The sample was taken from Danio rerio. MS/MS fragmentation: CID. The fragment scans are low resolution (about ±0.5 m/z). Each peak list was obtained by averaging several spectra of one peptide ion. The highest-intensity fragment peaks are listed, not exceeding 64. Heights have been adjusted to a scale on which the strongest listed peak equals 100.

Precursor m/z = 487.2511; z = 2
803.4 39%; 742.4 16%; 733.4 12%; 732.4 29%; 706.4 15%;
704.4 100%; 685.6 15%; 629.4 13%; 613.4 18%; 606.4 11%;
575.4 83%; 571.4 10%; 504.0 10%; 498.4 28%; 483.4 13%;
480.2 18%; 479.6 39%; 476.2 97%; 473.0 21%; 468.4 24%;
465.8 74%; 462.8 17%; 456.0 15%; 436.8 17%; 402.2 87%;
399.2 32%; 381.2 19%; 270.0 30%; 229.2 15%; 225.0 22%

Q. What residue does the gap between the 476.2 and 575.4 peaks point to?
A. Observed difference: 99.2. Matching residue: valine (V). Residue mass: 99.1.

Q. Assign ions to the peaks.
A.
476.2 y4
575.4 y5 +V
704.4 y6 +E
803.4 y7 +V
402.2 y7++
399.2 b4
498.4 b5 +V
613.4 b6 +D
742.4 b7 +E
381.2 b4-H2O

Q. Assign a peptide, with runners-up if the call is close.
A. GLVEVDEGR [99%]

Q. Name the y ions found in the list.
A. y4, y5, y6 and y7.